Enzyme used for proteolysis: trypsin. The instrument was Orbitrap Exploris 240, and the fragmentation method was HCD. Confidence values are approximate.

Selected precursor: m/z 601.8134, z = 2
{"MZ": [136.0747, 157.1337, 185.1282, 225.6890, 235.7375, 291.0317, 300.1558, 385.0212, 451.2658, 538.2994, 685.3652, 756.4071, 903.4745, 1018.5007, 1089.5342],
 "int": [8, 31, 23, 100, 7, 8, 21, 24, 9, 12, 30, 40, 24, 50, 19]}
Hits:
* LADFAFSLYR (confidence 99%)
PTMs: none
Formula: C58H83N13O15
Calculated mass: 1201.6132 Da
Matched intensity: 65%
Bond coverage: 7 of 9
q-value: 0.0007
Measured neutral mass: 1201.612 Da
Cleavage: one end was not made by the enzyme
Order not fixed by the main ion series: L8-R10
Ions assigned: 451.2658: y3 +LYR, 538.2994: y4 +S, 685.3652: y5 +F, 756.4071: y6 +A, 903.4745: y7 +F, 1018.5007: y8 +D, 1089.5342: y9 +A, 185.1282: b2 +LA, 300.1558: b3 +D, 157.1337: a2, 136.0747: Imm-Y